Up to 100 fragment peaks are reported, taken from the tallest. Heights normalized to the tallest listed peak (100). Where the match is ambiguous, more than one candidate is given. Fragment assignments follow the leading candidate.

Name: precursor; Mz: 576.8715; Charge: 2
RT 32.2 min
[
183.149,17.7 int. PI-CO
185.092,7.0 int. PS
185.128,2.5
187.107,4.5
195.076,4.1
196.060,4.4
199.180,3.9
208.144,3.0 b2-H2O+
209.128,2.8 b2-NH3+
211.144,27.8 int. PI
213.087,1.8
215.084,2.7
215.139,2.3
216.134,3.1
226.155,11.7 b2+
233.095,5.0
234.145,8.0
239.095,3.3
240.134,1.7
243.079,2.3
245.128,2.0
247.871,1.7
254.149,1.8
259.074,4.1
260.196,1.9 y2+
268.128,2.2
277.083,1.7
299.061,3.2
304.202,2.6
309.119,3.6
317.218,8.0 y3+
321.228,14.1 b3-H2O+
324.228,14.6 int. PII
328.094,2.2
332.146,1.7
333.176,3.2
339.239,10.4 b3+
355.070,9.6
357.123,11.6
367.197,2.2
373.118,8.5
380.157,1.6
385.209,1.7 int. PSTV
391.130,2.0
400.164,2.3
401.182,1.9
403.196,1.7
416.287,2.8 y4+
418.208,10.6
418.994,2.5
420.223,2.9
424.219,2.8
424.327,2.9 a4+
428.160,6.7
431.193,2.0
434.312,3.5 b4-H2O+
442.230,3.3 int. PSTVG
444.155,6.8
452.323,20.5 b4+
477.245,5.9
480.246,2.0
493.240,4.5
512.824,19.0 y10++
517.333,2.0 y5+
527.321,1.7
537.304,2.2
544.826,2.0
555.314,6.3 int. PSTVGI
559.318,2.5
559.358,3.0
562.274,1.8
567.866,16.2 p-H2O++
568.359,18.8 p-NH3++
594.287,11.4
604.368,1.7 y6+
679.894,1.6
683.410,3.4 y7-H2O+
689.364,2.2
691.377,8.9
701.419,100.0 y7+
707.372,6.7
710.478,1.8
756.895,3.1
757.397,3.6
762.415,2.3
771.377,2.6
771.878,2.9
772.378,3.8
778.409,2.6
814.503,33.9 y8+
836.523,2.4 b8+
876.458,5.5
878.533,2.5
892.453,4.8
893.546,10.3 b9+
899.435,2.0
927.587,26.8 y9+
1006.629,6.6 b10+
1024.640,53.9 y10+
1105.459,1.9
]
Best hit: KPIIPSTVGIK
ID confidence: secure
Other contenders: n/a
Mods: none; Precursor mass error: +0.6 ppm; Explained intensity: 64%; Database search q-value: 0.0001; Organism: Chaetomium thermophilum; Neutral mass: 1151.728 Da

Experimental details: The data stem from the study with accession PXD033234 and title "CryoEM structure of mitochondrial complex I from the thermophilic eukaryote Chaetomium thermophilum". Derived from Thermochaetoides thermophila. The sample: material: purified mitochondrial complex I. The peptides come from proteins digested with trypsin. Which instrument and fragmentation? Orbitrap Fusion Lumos and HCD.